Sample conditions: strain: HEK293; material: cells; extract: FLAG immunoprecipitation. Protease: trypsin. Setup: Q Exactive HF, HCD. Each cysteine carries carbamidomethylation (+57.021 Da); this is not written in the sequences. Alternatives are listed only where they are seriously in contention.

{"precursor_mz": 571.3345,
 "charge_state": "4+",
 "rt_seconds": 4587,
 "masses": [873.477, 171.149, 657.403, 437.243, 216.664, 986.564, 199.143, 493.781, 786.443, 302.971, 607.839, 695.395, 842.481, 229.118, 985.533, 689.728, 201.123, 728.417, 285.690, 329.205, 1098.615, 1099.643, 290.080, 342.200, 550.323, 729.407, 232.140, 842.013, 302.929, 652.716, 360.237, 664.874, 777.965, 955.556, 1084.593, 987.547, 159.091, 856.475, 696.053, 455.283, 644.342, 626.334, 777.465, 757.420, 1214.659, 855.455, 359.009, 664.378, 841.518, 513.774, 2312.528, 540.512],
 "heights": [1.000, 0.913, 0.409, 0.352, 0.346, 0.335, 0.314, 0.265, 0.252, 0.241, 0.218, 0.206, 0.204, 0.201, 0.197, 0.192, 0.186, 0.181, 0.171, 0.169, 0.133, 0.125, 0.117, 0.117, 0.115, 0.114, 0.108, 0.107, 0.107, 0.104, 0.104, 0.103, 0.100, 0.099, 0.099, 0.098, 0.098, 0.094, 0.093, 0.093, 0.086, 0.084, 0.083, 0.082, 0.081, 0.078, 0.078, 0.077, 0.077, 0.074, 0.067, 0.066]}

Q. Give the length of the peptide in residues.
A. 20 residues.

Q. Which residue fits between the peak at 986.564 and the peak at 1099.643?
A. They sit 113.079 apart, and that matches leucine or isoleucine (L/I) (residue mass 113.084).

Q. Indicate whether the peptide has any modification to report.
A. No modifications to list.

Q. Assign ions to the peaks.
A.
232.140 y_2+
360.237 y_3+
285.690 y_5++
657.403 y_6+
329.205 y_6++
786.443 y_7+
873.477 y_8+
437.243 y_8++
986.564 y_9+
493.781 y_9++
1099.643 y_10+
550.323 y_10++
1214.659 y_11+
607.839 y_11++
664.378 y_12++
777.465 y_14++
841.518 y_15++
695.395 y_18+++
728.417 y_19+++
199.143 b_2+
729.407 b_6+
842.481 b_7+
955.556 b_8+
855.455 y_8-H2O+
171.149 a_2+
201.123 int IS
229.118 int VE
290.080 int EC
342.200 int ILD
455.283 int IILD
664.874 y_12++ 13C
777.965 y_14++ 13C
842.013 y_15++ 13C

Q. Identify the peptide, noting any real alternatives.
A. VVECIKIILDLISESPIKGR
Confidence: very strong

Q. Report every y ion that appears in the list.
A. y2, y3, y5, y6, y7, y8, y9, y10, y11, y12, y14, y15, y18 and y19.

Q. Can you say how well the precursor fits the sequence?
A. Calculated m/z 571.3343 implies an error of +0.4 ppm.

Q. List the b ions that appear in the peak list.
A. b2, b6, b7 and b8.